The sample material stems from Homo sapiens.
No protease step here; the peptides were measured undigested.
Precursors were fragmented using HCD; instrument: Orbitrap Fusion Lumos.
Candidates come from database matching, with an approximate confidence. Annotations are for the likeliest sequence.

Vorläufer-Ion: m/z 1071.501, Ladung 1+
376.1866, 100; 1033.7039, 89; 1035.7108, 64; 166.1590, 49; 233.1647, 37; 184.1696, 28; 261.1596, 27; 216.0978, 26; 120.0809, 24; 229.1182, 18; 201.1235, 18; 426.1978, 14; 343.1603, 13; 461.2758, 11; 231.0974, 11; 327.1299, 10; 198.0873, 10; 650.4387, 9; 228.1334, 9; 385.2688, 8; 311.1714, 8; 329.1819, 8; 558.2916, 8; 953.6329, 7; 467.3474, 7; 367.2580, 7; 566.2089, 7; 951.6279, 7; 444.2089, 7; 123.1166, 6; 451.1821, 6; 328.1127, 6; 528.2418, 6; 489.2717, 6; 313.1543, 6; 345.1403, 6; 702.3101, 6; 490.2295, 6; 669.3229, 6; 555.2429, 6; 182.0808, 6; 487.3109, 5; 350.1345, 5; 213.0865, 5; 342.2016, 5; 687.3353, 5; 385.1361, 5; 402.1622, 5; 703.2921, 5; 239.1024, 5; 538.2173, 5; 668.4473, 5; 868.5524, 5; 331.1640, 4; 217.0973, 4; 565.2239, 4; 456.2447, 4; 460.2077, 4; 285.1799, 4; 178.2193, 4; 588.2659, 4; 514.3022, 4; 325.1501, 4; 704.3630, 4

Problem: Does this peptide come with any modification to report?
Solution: None.

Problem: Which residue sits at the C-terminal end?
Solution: Y, tyrosine.

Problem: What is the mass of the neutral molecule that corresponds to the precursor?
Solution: Neutral mass: 1070.494 Da; formula: (m/z − 1.00728) × 1.

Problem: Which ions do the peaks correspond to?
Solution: 182.0808 y1, 239.1024 y2, 261.1596 b2, 376.1866 b3, 489.2717 b4, 704.3630 b6, 350.1345 y3-H2O, 451.1821 y4-H2O, 565.2239 y5-H2O, 566.2089 y5-NH3, 687.3353 b6-NH3, 233.1647 a2, 461.2758 a4, 311.1714 internal LNT-H2O, 327.1299 internal NTE-H2O, 329.1819 internal LNT, 342.2016 internal LDL, 343.1603 internal DLN, 345.1403 internal NTE, 402.1622 internal NTEG, 444.2089 internal DLNT, 456.2447 internal LDLN, 120.0809 imm. F

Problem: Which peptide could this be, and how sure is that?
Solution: FLDLNTEGY
How sure: 99%

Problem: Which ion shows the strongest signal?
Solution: What appears at m/z 376.1866 is b3, namely the first 3 residues (FLD), charge 1+.

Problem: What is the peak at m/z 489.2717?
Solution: At m/z 489.2717 the ion is b4, which denotes the first 4 residues (FLDL), charge 1+.